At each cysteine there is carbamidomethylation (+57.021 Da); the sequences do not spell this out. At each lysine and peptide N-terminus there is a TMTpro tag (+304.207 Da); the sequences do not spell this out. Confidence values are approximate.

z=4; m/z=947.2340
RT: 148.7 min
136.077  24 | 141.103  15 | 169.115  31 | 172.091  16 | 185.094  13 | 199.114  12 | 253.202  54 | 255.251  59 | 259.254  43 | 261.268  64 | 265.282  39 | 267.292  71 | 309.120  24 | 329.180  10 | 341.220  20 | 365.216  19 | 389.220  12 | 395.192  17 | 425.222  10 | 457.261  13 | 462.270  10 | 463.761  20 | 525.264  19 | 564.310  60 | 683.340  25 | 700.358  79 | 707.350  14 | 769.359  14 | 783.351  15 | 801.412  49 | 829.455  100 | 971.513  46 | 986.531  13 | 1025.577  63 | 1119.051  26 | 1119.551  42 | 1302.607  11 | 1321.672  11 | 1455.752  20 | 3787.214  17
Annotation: y6 (700.358); y7 +T (801.412); y9 +GL (971.513); y22²⁺ (1119.051); b3 +GAM (564.310); b6 +PPA (829.455); b8 +PV (1025.577); y6-NH3 (683.340); internal GTLG (329.180); internal PAPV (365.216); internal PPAPV (462.270); internal PTGTPA (525.264); y22²⁺ iso1 (1119.551)
Possible peptides:
- GAMPPAPVPTGTPAPPGPATMMPDGTLGLTPPTTER	uncertain, 60%

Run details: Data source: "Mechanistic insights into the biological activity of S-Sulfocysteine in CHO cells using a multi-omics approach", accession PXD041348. The sample under study is from Cricetulus griseus. The sample: run type: fraction series; strain: CHO-K1 GS; material: cells; extract: tryptic peptides, high pH reversed-phase fraction; fraction: fraction 3. The protein sample was treated with trypsin for digestion. Run on timsTOF Pro.